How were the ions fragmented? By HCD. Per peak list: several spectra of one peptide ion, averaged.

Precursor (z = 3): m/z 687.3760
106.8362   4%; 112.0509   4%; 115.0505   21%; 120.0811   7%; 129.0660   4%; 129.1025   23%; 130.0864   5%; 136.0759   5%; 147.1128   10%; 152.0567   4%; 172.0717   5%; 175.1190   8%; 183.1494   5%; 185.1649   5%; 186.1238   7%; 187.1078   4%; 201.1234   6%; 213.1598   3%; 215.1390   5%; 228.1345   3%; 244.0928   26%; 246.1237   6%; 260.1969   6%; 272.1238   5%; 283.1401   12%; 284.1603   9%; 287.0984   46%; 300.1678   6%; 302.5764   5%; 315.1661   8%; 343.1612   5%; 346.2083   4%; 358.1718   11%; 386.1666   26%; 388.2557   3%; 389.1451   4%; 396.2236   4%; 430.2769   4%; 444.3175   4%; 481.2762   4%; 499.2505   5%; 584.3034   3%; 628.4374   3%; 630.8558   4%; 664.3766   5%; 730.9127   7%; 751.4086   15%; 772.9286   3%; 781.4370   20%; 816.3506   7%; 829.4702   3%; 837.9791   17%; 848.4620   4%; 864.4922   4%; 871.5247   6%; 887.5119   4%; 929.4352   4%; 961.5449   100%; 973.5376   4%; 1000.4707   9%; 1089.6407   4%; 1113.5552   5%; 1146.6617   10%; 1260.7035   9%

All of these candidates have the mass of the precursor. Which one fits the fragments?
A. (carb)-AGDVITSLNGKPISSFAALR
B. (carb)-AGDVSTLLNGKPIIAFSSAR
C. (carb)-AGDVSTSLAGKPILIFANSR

A, i.e. (carb)-AGDVITSLNGKPISSFAALR. The b and y ions that match come to 21 for A, 16 for B and 8 for C.

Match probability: 99%
Peak annotations: 961.5449 (y9), 287.0984 (b3), 386.1666 (b4), 115.0505 (b1), 781.4370 (y15^2), 837.9791 (y16^2), 751.4086 (y7), 358.1718 (a4), 1146.6617 (y11), 1260.7035 (y12), 175.1190 (y1), 315.1661 (SLN internal), 730.9127 (y14^2), 186.1238 (GK internal), 120.0811 (imm(F)), 201.1234 (SL internal), 300.1678 (NGK internal), 272.1238 (GDV internal), 172.0717 (b2), 664.3766 (y6), 499.2505 (b5), 185.1649 (VI-28 internal), 215.1390 (IT internal), 481.2762 (y9^2), 864.4922 (y8), 630.8558 (y12^2), 887.5119 (y17^2), 430.2769 (y4), 973.5376 (y19^2), 1089.6407 (y10), 829.4702 (y16-17^2), 213.1598 (VI internal), 228.1345 (LN internal), 772.9286 (y15-17^2)